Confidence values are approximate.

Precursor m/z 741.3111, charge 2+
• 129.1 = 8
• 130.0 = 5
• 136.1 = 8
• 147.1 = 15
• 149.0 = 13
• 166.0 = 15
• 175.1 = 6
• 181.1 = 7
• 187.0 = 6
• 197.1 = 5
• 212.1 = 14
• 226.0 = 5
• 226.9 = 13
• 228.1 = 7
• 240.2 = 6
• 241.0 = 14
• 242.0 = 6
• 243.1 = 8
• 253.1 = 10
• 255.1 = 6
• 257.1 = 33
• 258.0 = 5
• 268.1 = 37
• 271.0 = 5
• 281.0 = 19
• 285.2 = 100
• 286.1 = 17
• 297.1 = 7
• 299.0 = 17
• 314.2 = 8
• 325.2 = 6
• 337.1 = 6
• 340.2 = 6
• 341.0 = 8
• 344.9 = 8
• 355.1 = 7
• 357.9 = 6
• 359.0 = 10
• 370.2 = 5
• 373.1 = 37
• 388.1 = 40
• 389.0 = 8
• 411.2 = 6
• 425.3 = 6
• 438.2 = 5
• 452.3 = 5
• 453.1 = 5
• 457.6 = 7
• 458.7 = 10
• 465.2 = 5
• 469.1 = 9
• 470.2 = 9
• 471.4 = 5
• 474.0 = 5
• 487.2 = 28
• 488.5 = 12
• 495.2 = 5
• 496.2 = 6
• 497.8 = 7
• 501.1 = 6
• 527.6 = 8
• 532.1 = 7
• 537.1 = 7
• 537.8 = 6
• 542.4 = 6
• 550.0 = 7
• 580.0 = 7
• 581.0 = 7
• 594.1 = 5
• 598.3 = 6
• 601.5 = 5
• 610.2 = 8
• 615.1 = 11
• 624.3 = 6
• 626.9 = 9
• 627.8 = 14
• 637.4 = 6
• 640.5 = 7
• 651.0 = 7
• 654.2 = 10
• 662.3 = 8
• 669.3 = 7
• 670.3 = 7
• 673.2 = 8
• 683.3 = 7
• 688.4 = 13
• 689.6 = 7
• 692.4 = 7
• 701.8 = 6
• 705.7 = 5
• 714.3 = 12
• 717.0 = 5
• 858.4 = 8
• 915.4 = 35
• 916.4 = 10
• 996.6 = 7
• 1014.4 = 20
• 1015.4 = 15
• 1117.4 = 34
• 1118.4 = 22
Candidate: FHCVGGS[Phospho]VQNPEK 99%
PTMs: phosphorylation on S7 | Calculated mass: 1480.6170 Da | Mass error: -6.3 ppm | Share of listed intensity explained: 27% | Bond coverage: 5 of 12 | Protein match: Neuroendocrine convertase 2 (Pcsk2, P28841) | Residues the ladder does not order: F1-H2, V4-S7, V8-N10, P11-E12
Fragment ions:
285.2 → b2
388.1 → b3
373.1 → y3
257.1 → a2
487.2 → y4 or b4
147.1 → y1
714.3 → y6
469.1 → b4-H2O
129.1 → y1-H2O
389.0 → b3+i
670.3 → b7-H3PO4
598.3 → y5-NH3

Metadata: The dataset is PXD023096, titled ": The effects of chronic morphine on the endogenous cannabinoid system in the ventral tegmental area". Sample species: Rattus norvegicus. Recorded for this sample: strain: Sprague Dawley; material: ventral tegmental area tissue; extract: RIPA lysate, SDS-PAGE in-gel trypsin digest. Acquisition was done on Orbitrap Fusion Lumos. Fragment tolerance: 0.5 m/z.